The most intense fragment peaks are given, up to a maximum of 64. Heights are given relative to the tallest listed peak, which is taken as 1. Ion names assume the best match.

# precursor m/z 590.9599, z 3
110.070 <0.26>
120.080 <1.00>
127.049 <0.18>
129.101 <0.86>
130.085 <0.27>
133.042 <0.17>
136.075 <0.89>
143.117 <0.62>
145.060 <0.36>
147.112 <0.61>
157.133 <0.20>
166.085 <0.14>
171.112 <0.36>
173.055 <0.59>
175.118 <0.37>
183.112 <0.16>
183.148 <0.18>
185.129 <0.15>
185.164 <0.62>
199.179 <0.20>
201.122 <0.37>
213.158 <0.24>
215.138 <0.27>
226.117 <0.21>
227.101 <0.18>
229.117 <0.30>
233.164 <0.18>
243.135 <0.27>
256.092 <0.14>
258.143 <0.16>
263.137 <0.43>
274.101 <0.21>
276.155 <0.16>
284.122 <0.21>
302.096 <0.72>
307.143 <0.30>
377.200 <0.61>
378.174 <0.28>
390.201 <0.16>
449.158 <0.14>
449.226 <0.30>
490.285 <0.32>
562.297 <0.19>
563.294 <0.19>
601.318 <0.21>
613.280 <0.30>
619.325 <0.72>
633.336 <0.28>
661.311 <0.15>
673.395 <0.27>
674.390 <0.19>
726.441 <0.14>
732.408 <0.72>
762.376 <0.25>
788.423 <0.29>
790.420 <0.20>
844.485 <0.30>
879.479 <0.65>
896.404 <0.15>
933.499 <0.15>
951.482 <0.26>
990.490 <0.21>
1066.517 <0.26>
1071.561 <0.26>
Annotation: 129.101 (y1-H2O), 143.117 (a2), 147.112 (y1), 171.112 (b2), 307.143 (y2), 633.336 (y6), 378.174 (y3), 130.085 (y1-NH3), 762.376 (y7), 990.490 (y9), 562.297 (y5), 133.042 (immonium C(cam)), 896.404 (b9)
Top candidate: AVAEQNPADIEALAAC[Carbamidomethyl]K, confident
Modifications: carbamidomethylation on C16
Chemical formula: C74H123N21O27S
Monoisotopic mass: 1769.8618 Da
Error: -2.2 ppm
Intensity explained: 22%
Bond coverage: 9 of 16
Precursor neutral mass: 1769.858 Da
Residues whose order the peaks leave open: A1-V2, A3-A8, L13-A14

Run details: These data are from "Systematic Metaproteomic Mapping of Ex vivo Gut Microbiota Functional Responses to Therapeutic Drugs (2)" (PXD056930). Sample conditions: organism: human gut metagenome; material: feces (ex vivo cultured gut microbiota). Peptides were produced with trypsin as the protease. Spectra from Orbitrap Exploris 480, fragmentation method HCD.